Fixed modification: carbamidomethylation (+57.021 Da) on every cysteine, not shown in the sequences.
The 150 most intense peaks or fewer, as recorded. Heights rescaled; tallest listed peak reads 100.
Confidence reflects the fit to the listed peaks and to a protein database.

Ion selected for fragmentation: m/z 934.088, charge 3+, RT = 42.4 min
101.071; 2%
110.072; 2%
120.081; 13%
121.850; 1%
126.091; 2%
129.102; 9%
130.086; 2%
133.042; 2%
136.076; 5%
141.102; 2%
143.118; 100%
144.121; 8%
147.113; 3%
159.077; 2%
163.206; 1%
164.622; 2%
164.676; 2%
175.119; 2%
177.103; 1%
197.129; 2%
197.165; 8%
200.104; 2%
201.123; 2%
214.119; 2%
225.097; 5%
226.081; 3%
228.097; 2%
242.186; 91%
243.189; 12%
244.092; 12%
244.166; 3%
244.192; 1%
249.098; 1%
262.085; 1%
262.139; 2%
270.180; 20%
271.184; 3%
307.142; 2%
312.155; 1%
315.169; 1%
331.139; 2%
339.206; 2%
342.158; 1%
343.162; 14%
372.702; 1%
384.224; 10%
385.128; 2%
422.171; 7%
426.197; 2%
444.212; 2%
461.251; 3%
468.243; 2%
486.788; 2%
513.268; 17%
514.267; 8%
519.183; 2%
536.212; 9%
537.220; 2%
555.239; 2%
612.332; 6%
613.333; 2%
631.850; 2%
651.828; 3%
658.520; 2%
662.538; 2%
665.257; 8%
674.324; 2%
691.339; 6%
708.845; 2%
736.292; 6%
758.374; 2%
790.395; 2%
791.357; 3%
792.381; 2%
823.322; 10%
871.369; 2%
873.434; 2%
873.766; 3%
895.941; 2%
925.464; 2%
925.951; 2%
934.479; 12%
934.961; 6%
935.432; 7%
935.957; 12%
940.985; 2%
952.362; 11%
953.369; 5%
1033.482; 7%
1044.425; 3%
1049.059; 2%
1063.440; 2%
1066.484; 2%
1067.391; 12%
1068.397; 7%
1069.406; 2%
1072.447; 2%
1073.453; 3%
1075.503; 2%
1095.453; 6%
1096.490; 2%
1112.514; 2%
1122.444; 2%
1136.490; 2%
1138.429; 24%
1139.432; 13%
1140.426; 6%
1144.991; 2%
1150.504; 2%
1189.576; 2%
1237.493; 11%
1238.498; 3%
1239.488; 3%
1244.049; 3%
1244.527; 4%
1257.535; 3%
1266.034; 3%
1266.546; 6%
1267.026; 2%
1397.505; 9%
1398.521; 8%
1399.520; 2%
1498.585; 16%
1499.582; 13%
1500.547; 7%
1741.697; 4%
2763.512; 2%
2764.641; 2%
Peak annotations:
* 147.113 = y1
* 262.139 = y2
* 422.171 = y3
* 536.212 = y4
* 665.257 = y5
* 736.292 = y6
* 823.322 = y7
* 952.362 = y8
* 1067.391 = y9
* 1138.429 = y10
* 1237.493 = y11
* 1498.585 = y13
* 129.102 = y1-H2O
* 130.086 = y1-NH3
* 519.183 = y4-NH3
* 343.162 = VNE internal
* 444.212 = NEVT internal
* 120.081 = immonium F
* 133.042 = immonium C(cam)
* 537.220 = y4 isotope
* 953.369 = y8 isotope
* 1068.397 = y9 isotope
* 1069.406 = y9 2nd isotope
* 1139.432 = y10 isotope
* 1140.426 = y10 2nd isotope
* 1238.498 = y11 isotope
* 1499.582 = y13 isotope
Assignment: (+43.01)-KLVNEVTEFAKTCVADESAENCDK
Posterior probability: 40%
Other possibilities: K(+43.01)LVNEVTEFAKTCVADESAENCDK (30%); KLVNEVTEFAK(+43.01)TCVADESAENCDK (20%)
The site of the modification is ambiguous.
Protein match: Albumin (ALB, P02768); Residues: 65-88

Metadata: The sample comes from Homo sapiens. Tandem mass spectra were obtained by HCD.